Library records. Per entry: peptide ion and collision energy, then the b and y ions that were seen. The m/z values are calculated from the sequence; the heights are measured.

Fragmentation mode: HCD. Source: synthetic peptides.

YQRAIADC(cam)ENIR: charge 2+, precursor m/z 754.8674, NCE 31
<peaks>
175.119=0.258 y1
288.203=0.028 y2
292.129=0.091 b2
402.246=0.157 y3
448.230=0.147 b3
519.267=0.028 b4
609.306=0.120 y10++
611.269=0.040 b10++
632.352=0.080 b5
673.336=0.037 y11++
691.319=1.000 y5
703.389=0.077 b6
806.346=0.109 y6
818.416=0.944 b7
877.383=0.323 y7
978.446=0.039 b8
990.467=0.174 y8
1061.504=0.299 y9
1107.489=0.129 b9
1221.532=0.125 b10
1334.616=0.113 b11
</peaks>

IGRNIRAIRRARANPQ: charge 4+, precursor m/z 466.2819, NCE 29
<peaks>
147.076=0.636 y1
244.129=1.000 y2
350.893=0.214 b9+++
355.725=0.404 b6++
358.172=0.117 y3
402.927=0.501 b10+++
406.728=0.819 y7++
441.257=0.270 b4
474.624=0.181 y12+++
478.639=0.280 b12+++
502.318=0.138 b13+++
512.638=0.311 y13+++
525.836=0.579 b9++
540.333=0.984 b14+++
541.320=0.186 y9++
564.672=0.166 y14+++
576.839=0.433 y10++
583.679=0.195 y15+++
656.347=0.315 y6
</peaks>

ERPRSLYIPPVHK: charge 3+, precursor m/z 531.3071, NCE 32
<peaks>
147.113=0.249 y1
270.156=0.017 b4++
284.172=0.183 y2
289.176=0.024 y5++
451.746=0.052 b7++
508.288=0.279 b8++
556.814=0.159 b9++
577.346=0.097 y5
605.341=0.298 b10++
653.885=0.027 y11++
654.875=1.000 b11++
723.404=0.217 b12++
1015.568=0.048 b8
</peaks>

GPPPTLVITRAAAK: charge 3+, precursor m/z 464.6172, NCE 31
<peaks>
147.113=0.053 y1
155.081=0.239 b2
218.150=0.011 y2
252.134=0.028 b3
360.224=0.006 y4
415.266=0.009 y8++
471.808=0.024 y9++
516.325=0.009 y5
522.332=0.045 y10++
570.859=0.365 y11++
617.373=0.062 y6
619.385=1.000 y12++
730.457=0.132 y7
829.525=0.125 y8
942.609=0.095 y9
1043.657=0.077 y10
1140.710=0.058 y11
</peaks>

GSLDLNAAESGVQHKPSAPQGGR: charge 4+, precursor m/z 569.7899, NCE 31
<peaks>
145.061=0.224 b2
175.119=0.154 y1
257.640=0.234 y5++
258.145=0.136 b3
289.162=0.056 y3
373.172=0.316 b4
385.201=0.075 y8++
417.220=0.043 y4
440.237=0.098 y13+++
449.249=0.112 y9++
469.248=0.126 y14+++
486.256=0.101 b5
512.262=0.070 y15+++
514.273=0.307 y5
517.778=0.100 y10++
535.941=0.276 y16+++
559.620=0.376 y17+++
564.616=0.065 b17+++
581.807=0.139 y11++
597.635=0.407 y18+++
631.342=0.092 y12++
635.329=0.425 y19+++
659.852=0.249 y13++
671.336=0.063 b7
672.342=0.059 y7
673.672=0.481 y20+++
682.340=0.050 b21+++
703.368=0.797 y14++
767.890=0.990 y15++
769.395=0.713 y8
803.408=1.000 y16++
838.927=0.652 y17++
895.948=0.392 y18++
897.490=0.197 y9
</peaks>

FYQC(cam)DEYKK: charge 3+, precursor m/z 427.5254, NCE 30
<peaks>
147.113=0.515 y1
219.639=0.063 y3++
275.208=0.308 y2
311.139=0.117 b2
341.674=0.020 y5++
421.689=0.174 y6++
438.271=0.394 y3
439.198=0.059 b3
485.719=0.210 y7++
682.341=0.365 y5
714.255=0.053 b5
842.371=1.000 y6
970.430=0.112 y7
</peaks>

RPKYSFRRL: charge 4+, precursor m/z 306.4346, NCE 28
<peaks>
127.584=0.013 b2++
254.161=0.508 b2
273.163=0.021 b4++
281.161=0.014 y6+++
288.203=0.027 y2
296.190=0.051 y4++
339.706=0.547 y5++
382.256=0.125 b3
390.214=0.008 b6++
421.238=1.000 y6++
468.264=0.010 b7++
485.285=0.176 y7++
533.811=0.035 y8++
678.405=0.013 y5
</peaks>

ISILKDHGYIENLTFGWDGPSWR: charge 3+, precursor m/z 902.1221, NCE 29
<peaks>
175.119=0.118 y1
201.123=0.188 b2
314.207=0.133 b3
361.198=0.030 y2
427.292=0.038 b4
432.751=0.022 b8++
452.209=0.019 y7++
514.282=0.068 b9++
545.283=0.132 y4
554.254=0.022 y9++
570.824=0.070 b10++
602.305=1.000 y5
635.346=0.109 b11++
692.367=0.249 b12++
717.331=0.344 y6
718.341=0.122 y12++
748.909=0.132 b13++
799.433=0.066 b14++
903.411=0.304 y7
960.432=0.871 y8
1027.557=0.254 b9
1075.490=0.031 y18++
1107.501=0.655 y9
1139.537=0.028 y19++
1172.584=0.028 b21++
1196.079=0.023 y20++
1208.548=0.540 y10
1252.621=0.021 y21++
1269.684=0.088 b11
1321.632=0.063 y11
1383.727=0.062 b12
1435.675=0.078 y12
1496.811=0.056 b13
1564.718=0.038 y13
1677.802=0.023 y14
</peaks>